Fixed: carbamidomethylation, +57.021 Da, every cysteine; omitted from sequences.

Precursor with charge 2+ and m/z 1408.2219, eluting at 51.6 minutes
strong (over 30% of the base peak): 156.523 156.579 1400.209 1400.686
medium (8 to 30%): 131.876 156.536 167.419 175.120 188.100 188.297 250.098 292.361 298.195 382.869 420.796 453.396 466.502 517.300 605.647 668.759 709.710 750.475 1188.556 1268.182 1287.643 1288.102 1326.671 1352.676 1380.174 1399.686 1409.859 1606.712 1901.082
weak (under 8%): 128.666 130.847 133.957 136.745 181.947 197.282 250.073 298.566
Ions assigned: 517.30 (y4); 750.48 (b7); 1188.56 (y9); 1399.69 (precursor-NH3²⁺)
Possible peptides: {"LKGPQLITGFSAEEGVHYQNETIQR": "60%", "another sequence or form": "40%"}
Neutral mass: 2814.429 Da

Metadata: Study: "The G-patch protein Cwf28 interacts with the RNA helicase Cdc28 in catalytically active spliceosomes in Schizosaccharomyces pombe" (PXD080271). The sample was obtained from Schizosaccharomyces pombe. Recorded for this sample: strain: h- cwf28-TAP::KanMX4; genotype: Cwf28 C-terminally TAP-tagged; material: tandem affinity purification eluate from cells; treatment: bait: Cwf28-TAP; medium: YE + 5S, 32 °C; extract: tandem affinity purification, tryptic digest. Enzyme: trypsin. Instrument: LTQ Orbitrap Elite; fragmentation: HCD.